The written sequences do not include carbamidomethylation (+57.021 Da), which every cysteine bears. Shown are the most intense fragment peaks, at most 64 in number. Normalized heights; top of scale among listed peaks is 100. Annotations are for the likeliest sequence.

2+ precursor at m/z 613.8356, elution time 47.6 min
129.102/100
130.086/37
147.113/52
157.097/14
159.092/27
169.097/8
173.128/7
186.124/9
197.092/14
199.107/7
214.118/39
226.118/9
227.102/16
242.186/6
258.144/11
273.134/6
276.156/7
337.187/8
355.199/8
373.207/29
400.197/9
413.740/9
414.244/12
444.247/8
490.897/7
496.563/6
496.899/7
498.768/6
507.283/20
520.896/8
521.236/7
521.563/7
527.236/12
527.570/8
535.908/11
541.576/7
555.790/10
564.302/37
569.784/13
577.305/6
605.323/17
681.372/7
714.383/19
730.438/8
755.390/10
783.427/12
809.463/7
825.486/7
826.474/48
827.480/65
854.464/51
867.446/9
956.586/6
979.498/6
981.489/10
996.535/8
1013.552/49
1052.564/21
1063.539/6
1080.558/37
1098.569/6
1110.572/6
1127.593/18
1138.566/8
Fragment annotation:
m/z 147.113: y1+ +K
m/z 276.156: y2+ +E
m/z 373.207: y3+ +P
m/z 444.247: y4+ +A
m/z 714.383: y6+ +RN
m/z 827.480: y7+ +L
m/z 414.244: y7++
m/z 1013.552: y8+ +W
m/z 507.283: y8++
m/z 1127.593: y9+ +N
m/z 564.302: y9++
m/z 214.118: b2+ +VN
m/z 400.197: b3+ +W
m/z 783.427: b6+ +LRN
m/z 854.464: b7+ +A
m/z 1080.558: b9+ +PE
m/z 129.102: y1-H2O+
m/z 130.086: y1-NH3+
m/z 258.144: y2-H2O+
m/z 355.199: y3-H2O+
m/z 809.463: y7-H2O+
m/z 996.535: y8-NH3+
m/z 498.768: y8-NH3++
m/z 1110.572: y9-NH3+
m/z 555.790: y9-NH3++
m/z 197.092: b2-NH3+
m/z 1063.539: b9-NH3+
m/z 186.124: a2+
m/z 1052.564: a9+
m/z 605.323: parent-NH3++
m/z 169.097: internal-AP
m/z 199.107: internal-PE-CO
m/z 227.102: internal-PE
m/z 159.092: Imm-W
Assignment: VNWLRNAPEK (99%)
Molecular formula: C55H87N17O15
Monoisotopic mass: 1225.6568 Da
Error: -0.1 ppm
Cleavages seen: 8 of 9
Species: Trichoplusia ni
Order not shown by the fragments: R5-N6

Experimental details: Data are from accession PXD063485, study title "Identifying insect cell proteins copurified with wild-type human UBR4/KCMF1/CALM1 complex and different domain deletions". Organism of origin: Trichoplusia ni. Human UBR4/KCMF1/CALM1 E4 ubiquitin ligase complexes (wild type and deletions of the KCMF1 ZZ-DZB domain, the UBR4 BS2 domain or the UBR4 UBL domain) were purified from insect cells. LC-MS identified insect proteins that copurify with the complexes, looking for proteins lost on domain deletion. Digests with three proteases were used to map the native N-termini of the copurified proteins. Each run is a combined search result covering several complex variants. Sample details: strain: High Five cells; material: purified recombinant human UBR4/KCMF1/CALM1 complex with copurified insect proteins; extract: HisTrap affinity and size-exclusion purification. Enzymatic digestion was performed using trypsin. Tandem mass spectra were obtained on Orbitrap Exploris 480 by means of HCD fragmentation.